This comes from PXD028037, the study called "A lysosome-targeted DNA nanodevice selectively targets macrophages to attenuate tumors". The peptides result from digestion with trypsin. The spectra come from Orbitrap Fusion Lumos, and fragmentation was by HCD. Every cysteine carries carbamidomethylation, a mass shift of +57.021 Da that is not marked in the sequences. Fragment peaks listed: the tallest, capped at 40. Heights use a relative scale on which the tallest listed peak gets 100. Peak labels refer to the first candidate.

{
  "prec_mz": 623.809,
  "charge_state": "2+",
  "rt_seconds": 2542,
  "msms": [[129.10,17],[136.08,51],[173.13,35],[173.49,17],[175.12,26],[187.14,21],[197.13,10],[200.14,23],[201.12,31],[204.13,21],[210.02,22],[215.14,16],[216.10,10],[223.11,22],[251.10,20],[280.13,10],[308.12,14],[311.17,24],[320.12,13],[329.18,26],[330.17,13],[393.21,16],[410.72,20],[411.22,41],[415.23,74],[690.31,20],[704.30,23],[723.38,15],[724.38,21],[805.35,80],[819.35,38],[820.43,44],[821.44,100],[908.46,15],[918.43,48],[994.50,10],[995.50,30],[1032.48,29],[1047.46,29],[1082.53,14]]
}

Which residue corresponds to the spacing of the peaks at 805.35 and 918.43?
Here the gap is 113.08, a match for leucine or isoleucine (L/I) with its residue mass of 113.08.

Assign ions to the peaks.
415.23 [y4]; 704.30 [y6]; 805.35 [y7]; 918.43 [y8]; 1032.48 [y9]; 215.14 [b2]; 329.18 [b3]; 129.10 [y1-H2O]; 197.13 [b2-H2O]; 311.17 [b3-H2O]; 187.14 [a2]

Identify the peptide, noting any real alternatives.
1) LTNITCEPGNK, probability 99%
Another precursor seems to contribute: SLEVEEEEQR (2+), giving 175.12 [y1]; 201.12 [b2]; 330.17 [b3]; 690.31 [y5]; 819.35 [y6]; 1047.46 [y8]